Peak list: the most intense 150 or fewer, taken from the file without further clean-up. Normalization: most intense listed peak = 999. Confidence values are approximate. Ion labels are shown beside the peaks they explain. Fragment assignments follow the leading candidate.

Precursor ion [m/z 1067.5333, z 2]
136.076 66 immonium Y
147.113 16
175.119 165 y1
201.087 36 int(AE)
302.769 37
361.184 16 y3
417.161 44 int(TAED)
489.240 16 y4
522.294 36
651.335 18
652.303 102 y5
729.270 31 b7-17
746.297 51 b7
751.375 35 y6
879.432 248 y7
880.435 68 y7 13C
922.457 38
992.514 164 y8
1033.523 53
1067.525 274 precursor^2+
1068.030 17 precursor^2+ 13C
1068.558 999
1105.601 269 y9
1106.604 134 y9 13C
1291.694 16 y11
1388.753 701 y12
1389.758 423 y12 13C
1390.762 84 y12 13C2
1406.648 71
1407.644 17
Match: STAEDNQPSVLIQVYQGER - 99%
PTMs: none
Theoretical neutral mass: 2133.0338 Da
Mass error: +8.5 ppm
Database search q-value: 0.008

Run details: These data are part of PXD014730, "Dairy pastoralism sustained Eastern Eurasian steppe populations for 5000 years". Sample conditions: organism: Homo sapiens (ancient); material: dental calculus; extract: demineralized, SP3 protein extraction. The peptides result from digestion with trypsin. Measurements were performed with Q Exactive as the instrument.